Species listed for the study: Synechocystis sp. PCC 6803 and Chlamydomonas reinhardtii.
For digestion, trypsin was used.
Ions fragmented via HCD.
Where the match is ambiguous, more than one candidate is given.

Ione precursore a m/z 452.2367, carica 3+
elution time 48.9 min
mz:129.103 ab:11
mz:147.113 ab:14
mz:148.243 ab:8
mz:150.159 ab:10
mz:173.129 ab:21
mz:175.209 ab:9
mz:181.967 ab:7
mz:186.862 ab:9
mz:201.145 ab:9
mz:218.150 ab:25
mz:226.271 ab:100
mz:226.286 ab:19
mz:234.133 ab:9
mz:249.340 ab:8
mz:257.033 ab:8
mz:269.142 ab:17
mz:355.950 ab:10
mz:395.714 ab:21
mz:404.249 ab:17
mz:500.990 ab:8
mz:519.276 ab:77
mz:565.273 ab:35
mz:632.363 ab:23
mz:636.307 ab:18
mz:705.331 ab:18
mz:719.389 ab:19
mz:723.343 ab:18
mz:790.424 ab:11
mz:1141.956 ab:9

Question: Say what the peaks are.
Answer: y1 at 147.11, y2 at 218.15, y4 at 404.25, y5 at 519.28, y6 at 632.36, y7 at 719.39, y8 at 790.42, y8^2+ at 395.71, b6 at 565.27, b7 at 636.31, b8 at 723.34, y1-18 at 129.10, b8-18 at 705.33

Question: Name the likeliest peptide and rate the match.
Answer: DAHGALASLN[Deamidated]SVAK
ID confidence: near certain, 99%

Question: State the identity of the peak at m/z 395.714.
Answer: The ion y8^2+ gives the peak at m/z 395.714; it corresponds to the last 8 residues (ASLNSVAK), charge 2+.